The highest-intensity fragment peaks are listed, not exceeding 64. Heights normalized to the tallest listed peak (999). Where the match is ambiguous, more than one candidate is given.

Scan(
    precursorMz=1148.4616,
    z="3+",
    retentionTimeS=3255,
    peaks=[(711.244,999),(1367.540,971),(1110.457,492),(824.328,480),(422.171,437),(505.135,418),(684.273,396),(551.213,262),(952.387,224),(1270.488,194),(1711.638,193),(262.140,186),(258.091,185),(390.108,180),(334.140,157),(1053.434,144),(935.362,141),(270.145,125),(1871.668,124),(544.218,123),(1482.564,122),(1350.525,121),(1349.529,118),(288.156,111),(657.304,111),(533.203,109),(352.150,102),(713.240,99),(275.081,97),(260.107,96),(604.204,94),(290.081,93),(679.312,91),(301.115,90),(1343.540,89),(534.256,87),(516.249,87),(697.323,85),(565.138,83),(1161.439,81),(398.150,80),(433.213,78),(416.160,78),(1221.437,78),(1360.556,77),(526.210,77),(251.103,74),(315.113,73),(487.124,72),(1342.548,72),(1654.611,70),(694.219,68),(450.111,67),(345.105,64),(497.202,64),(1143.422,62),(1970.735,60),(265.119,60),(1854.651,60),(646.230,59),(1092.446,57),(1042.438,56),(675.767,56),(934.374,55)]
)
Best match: TVSYTYSEENGEIVC[+57.0215]GGDDPC[+57.0215]GTQIC[+57.0215]EC[+57.0215]DK
Conf.: 0.99
Other possibilities: nothing close
Formula: C138H211N37O58S4 | Calculated monoisotopic mass: 3442.3582 Da | Error: +1.4 ppm | Explained intensity: 86% | Backbone bonds with an ion: 17 of 29 | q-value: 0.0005 | Residues the ladder does not order: T1-S3, Y4-E12, G17-D18, D29-K30
What each peak is: 251.103 = internal SY, 258.091 = internal PC[+57.0215], 260.107 = internal VC[+57.0215], 262.140 = y2, 265.119 = internal YT, 270.145 = b3-H2O, 275.081 = internal C[+57.0215]GG, 288.156 = b3, 290.081 = internal C[+57.0215]E, 301.115 = internal ENG, 315.113 = internal PC[+57.0215]G, 334.140 = internal SYT-H2O, 345.105 = internal GGDD, 352.150 = internal SYT, 390.108 = internal C[+57.0215]GGD, 416.160 = internal PC[+57.0215]GT, 422.171 = y3, 433.213 = b4-H2O, 450.111 = internal C[+57.0215]EC[+57.0215], 533.203 = y4-H2O, 534.256 = b5-H2O, 544.218 = internal PC[+57.0215]GTQ, 551.213 = y4, 565.138 = internal C[+57.0215]EC[+57.0215]D, 657.304 = internal PC[+57.0215]GTQI, 684.273 = y11^2, 694.219 = y5-NH3, 697.323 = b6-H2O, 711.244 = y5, 824.328 = y6, 934.374 = y7-H2O, 935.362 = y7-NH3, 952.387 = y7, 1042.438 = b9-H2O, 1053.434 = y8, 1092.446 = y9-H2O, 1110.457 = y9, 1270.488 = y10, 1342.548 = b12-H2O, 1343.540 = b12-NH3, 1349.529 = y11-H2O, 1350.525 = y11-NH3, 1360.556 = b12, 1367.540 = y11, 1482.564 = y12, 1654.611 = y14, 1711.638 = y15, 1854.651 = y16-NH3, 1871.668 = y16, 1970.735 = y17

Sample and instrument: The proteins were cleaved with trypsin. Measured on Orbitrap Exploris 480 (HCD).